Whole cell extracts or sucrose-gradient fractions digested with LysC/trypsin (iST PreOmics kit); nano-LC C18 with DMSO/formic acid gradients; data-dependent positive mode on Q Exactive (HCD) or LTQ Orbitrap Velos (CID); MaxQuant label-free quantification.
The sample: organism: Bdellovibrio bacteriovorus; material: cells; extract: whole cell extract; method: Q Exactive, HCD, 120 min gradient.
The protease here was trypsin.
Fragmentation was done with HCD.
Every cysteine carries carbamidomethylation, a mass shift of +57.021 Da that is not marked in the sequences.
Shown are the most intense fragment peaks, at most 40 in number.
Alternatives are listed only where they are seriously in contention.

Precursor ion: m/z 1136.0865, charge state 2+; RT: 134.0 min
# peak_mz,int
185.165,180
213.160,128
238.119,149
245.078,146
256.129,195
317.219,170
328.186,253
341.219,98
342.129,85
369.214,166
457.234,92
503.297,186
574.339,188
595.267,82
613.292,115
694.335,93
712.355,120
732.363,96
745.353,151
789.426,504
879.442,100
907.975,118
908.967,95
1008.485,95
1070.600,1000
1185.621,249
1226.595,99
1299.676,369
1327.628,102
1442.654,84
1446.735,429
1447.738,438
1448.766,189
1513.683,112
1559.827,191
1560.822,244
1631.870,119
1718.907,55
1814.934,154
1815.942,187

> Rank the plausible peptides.
VIDEPSALFNDPAISQAWGLK
Assignment confidence: confident
Alternative assignments: nothing close

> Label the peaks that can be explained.
a2 (185.165), b2 (213.160), int(PSA-H2O) (238.119), int(DE) (245.078), int(PSA) (256.129), y3 (317.219), b3 (328.186), int(DEP) (342.129), int(PSAL) (369.214), b4 (457.234), y4 (503.297), y5 (574.339), b7-H2O (694.335), b7 (712.355), y7 (789.426), y17++ (907.975), y10 (1070.600), y11 (1185.621), y12 (1299.676), y13 (1446.735), y13 13C (1447.738), y14 (1559.827), y14 13C (1560.822), y17 (1814.934), y17 13C (1815.942)

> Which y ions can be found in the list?
y3, y4, y5, y7, y10, y11, y12, y13, y14 and y17.

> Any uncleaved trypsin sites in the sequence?
None were missed.

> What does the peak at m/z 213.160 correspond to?
m/z 213.160 corresponds to b2, i.e. the first 2 residues (VI), charge 1+.